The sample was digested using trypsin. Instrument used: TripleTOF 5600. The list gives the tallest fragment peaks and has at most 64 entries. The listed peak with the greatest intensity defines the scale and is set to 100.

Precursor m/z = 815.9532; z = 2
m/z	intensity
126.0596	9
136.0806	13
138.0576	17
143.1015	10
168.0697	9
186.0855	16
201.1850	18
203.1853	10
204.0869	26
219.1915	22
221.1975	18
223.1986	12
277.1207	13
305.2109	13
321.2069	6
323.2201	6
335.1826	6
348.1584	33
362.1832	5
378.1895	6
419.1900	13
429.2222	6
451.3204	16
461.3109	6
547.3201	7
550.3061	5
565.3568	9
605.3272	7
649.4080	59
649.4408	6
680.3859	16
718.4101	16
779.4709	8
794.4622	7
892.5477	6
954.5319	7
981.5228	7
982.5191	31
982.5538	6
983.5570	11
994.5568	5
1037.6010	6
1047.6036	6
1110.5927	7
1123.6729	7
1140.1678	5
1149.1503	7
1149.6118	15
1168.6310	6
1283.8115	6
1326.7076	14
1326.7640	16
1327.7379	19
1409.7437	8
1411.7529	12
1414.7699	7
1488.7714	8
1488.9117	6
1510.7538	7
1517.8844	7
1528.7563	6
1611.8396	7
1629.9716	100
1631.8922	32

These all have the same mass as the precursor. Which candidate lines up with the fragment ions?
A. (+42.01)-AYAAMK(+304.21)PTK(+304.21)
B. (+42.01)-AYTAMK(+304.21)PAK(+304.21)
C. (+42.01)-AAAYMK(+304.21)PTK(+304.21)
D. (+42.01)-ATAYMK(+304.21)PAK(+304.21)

Pick A, (+42.01)-AYAAMK(+304.21)PTK(+304.21). Looking at matched b and y ions, we get 8 for A, 3 for B, 5 for C and 2 for D.

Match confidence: near certain
Assignments:
- y1, 451.3204
- y3, 649.4080
- y6, 1283.8115
- y8, 1517.8844
- b2, 277.1207
- b3, 348.1584
- b4, 419.1900
- b6, 982.5191
- a6, 954.5319
- cleaved tag, 305.2109